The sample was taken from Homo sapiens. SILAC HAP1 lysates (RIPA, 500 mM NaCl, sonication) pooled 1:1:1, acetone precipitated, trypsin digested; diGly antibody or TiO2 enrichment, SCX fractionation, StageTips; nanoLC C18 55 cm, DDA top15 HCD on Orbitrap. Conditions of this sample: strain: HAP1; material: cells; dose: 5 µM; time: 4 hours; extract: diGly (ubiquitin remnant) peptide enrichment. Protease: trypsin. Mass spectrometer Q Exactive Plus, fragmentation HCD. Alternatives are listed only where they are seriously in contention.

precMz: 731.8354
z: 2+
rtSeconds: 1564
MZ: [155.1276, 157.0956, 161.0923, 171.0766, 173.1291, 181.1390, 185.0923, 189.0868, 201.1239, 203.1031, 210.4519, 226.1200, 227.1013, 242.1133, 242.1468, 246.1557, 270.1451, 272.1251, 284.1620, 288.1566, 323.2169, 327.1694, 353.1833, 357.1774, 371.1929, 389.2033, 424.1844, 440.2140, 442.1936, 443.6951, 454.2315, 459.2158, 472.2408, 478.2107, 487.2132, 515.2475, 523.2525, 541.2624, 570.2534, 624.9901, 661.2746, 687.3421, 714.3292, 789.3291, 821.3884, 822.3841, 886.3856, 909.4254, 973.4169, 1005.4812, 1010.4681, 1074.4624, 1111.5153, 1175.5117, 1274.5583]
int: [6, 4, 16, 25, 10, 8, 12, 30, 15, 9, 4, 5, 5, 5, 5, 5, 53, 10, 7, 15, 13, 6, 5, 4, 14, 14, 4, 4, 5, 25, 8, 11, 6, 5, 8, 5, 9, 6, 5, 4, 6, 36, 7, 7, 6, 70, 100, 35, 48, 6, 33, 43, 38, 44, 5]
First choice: TSVTTSPQSDM(+15.99)MR(+6.02)
Assignment confidence: 0.50
Other contenders: TSVTTSPQSDMM(+15.99)R(+6.02) 0.50
Positional isomers that this scan does not fully resolve.
Taxon: Homo sapiens | Neutral mass: 1461.656 Da
Fragment assignments (best match):
157.0956  internal SP-CO
161.0923  a2
171.0766  b2-H2O
173.1291  internal VT-CO
181.1390  y1
185.0923  internal SP
189.0868  b2
201.1239  internal VT
203.1031  internal TT
226.1200  internal PQ
270.1451  b3-H2O
288.1566  b3
371.1929  b4-H2O
389.2033  b4
442.1936  y3-NH3
443.6951  y7++
459.2158  y3
472.2408  b5-H2O
478.2107  y8-H2O++
487.2132  y8++
661.2746  y5
789.3291  y6
822.3841  y7-CH4SO
886.3856  y7
973.4169  y8
1010.4681  y9-CH4SO
1074.4624  y9
1111.5153  y10-CH4SO
1175.5117  y10